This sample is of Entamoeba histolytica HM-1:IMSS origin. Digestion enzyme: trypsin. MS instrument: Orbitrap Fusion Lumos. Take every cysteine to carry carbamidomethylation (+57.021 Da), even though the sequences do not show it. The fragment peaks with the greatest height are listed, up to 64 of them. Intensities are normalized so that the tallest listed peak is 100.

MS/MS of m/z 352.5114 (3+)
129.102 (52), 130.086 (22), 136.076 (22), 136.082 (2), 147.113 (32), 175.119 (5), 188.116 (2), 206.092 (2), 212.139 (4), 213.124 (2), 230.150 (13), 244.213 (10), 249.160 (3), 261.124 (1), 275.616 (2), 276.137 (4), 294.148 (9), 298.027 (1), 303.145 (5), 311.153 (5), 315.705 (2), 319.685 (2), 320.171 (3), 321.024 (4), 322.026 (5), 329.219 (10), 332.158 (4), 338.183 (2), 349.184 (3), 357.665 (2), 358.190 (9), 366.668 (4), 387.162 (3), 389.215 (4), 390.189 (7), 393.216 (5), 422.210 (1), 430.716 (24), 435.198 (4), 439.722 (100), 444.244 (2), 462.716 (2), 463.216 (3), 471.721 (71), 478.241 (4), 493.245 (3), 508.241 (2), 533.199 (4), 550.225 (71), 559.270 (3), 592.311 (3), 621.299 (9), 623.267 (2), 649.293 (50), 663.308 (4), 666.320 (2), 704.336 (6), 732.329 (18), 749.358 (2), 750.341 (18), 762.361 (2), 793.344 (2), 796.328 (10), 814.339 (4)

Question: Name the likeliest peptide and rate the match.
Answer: IYRDDVM[Oxidation]K
Reliability: 0.99

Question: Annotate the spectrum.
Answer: 129.102 = y1-H2O; 130.086 = y1-NH3; 136.076 = Y immonium; 147.113 = y1; 230.150 = y2-CH4SO; 249.160 = a2; 276.137 = y2-H2O; 294.148 = y2; 329.219 = y3-CH4SO; 332.158 = b5²⁺; 358.190 = y6-CH4SO²⁺; 387.162 = int(RDD); 390.189 = y6²⁺; 393.216 = y3; 435.198 = int(YRD); 439.722 = y7-CH4SO²⁺; 444.244 = y4-CH4SO; 462.716 = y7-H2O²⁺; 471.721 = y7²⁺; 508.241 = y4; 550.225 = int(YRDD); 559.270 = y5-CH4SO; 623.267 = y5; 663.308 = b5

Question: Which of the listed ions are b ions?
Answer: b5.

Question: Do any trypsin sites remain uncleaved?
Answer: n = 1; after R3.

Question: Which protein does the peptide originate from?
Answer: AP-2 complex subunit mu, putative (EHI_124560, B1N355), residues 19 to 26 (other genes whose proteins hold it: 1).

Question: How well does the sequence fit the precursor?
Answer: Against the calculated m/z of 352.5112, the error is +0.6 ppm.